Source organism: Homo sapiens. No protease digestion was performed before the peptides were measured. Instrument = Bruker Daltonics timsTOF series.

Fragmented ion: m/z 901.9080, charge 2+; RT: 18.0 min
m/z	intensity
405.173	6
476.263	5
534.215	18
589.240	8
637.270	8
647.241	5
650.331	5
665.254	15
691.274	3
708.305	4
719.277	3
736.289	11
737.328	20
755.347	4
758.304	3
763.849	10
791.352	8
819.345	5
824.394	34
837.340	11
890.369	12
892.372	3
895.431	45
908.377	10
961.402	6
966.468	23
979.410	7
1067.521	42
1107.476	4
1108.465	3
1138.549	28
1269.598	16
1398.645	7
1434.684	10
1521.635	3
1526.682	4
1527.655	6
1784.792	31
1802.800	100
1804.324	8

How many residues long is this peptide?
Length: 17 residues.

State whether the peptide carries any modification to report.
No modifications to list.

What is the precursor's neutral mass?
1801.801 Da [(m/z − 1.00728) × 2].

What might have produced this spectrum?
FEQEMATAASSSSLEKS (confidence 99%)

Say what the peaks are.
405.173 [b3+], 476.263 [y4+], 534.215 [b4+], 637.270 [a5+], 647.241 [b5-H2O+], 650.331 [y6+], 665.254 [b5+], 708.305 [a6+], 736.289 [b6+], 763.849 [y15++], 824.394 [y8+], 837.340 [b7+], 890.369 [b8-H2O+], 895.431 [y9+], 908.377 [b8+], 961.402 [b9-H2O+], 966.468 [y10+], 979.410 [b9+], 1067.521 [y11+], 1138.549 [y12+], 1269.598 [y13+], 1398.645 [y14+], 1526.682 [y15+], 1802.800 [precursor+]

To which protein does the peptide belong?
Actin, cytoplasmic 2 (ACTG1, P63261), residues 223 to 239 (not unique: other genes encoding it, 2).